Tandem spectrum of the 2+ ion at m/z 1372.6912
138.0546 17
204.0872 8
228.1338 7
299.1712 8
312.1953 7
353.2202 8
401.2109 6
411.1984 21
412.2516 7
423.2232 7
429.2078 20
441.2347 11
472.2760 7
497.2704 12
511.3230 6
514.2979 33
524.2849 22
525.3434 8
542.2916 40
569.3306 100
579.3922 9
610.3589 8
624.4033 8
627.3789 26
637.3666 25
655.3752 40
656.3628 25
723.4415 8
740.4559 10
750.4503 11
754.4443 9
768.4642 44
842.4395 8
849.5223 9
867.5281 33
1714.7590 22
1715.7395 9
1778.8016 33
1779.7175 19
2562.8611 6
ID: SGVAGGILLVVPNVM[Oxidation]GMMC[Carbamidomethyl]WSPPLDK
Reliability: 0.40
Close rivals: SGVAGGILLVVPNVMGM[Oxidation]MC[Carbamidomethyl]WSPPLDK, probability 0.25; SGVAGGILLVVPNVMGMM[Oxidation]C[Carbamidomethyl]WSPPLDK, probability 0.20
Source protein: Glutaminase kidney isoform, mitochondrial (GLS, O94925)
Position in protein: 482-507
Protein's organism: Homo sapiens
Neutral mass: 2743.368 Da
Peak annotations, taking the likeliest candidate:
ion	m/z
y4	472.2760
y5	569.3306
y6	656.3628
y7	842.4395
b6	429.2078
b7	542.2916
b8	655.3752
b9	768.4642
b10	867.5281
b6-18	411.1984
b7-18	524.2849
b8-18	637.3666
b9-18	750.4503
b10-18	849.5223
a6	401.2109
a7	514.2979
a8	627.3789
int GVA	228.1338
int AGGI	299.1712
int PPLD	423.2232

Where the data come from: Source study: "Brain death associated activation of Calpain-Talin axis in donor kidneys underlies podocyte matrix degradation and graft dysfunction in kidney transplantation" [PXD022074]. Sampled organism(s): Homo sapiens. Sample details: run type: fraction series; material: kidney cortex biopsy, pooled; fraction: gel slice 12. For digestion, trypsin was used. These spectra were measured on Q Exactive HF.